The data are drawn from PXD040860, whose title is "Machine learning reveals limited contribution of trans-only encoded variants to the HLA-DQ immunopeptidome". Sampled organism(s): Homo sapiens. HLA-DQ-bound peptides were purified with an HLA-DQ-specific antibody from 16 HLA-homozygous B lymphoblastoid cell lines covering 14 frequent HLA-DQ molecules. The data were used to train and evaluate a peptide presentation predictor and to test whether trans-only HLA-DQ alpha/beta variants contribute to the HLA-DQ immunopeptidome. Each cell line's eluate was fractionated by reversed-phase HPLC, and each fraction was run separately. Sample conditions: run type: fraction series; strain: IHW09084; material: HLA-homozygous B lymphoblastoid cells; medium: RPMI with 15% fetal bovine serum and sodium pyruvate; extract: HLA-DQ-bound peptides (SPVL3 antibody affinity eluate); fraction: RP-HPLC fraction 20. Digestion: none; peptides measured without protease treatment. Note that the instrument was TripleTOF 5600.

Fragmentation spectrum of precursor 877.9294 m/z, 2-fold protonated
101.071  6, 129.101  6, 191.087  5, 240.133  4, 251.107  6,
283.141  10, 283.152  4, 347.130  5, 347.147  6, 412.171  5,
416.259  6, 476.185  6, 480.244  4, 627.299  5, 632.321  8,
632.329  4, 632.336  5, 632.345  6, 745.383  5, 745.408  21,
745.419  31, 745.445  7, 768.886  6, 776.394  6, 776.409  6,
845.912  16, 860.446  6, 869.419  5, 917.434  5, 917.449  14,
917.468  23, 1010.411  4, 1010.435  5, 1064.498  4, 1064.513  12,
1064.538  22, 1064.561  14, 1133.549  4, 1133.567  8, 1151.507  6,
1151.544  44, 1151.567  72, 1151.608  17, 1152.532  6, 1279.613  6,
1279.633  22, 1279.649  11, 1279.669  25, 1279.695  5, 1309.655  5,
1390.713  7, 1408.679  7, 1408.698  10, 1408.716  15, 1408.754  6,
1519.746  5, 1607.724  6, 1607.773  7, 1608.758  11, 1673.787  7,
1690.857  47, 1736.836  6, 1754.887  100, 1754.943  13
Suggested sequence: M[Oxidation]AQEKSFGDISERLQ (99%)
Molecular formula: C73H119N21O27S; Calculated mass: 1753.8305 Da; Backbone bonds with an ion: 12 of 14; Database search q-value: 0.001; Protein: Polypeptide N-acetylgalactosaminyltransferase 6 (GALNT6, Q8NCL4); Protein's organism: Homo sapiens; Precursor neutral mass: 1753.844 Da; Residues whose order the peaks leave open: S11-E12, R13-L14
Matched peaks:
imm. Q	101.071
a2	191.087
b3-CH4SO	283.141
y3	416.259
b4	476.185
y5	632.336
y6	745.419
y13^2+	768.886
y7	860.446
precursor-NH3^2+	869.419
y8	917.468
b9	1010.435
y9	1064.538
y10-H2O	1133.567
y10	1151.567
y11	1279.669
y12-H2O	1390.713
y12	1408.698
y13-NH3	1519.746
y14	1607.773
b14	1608.758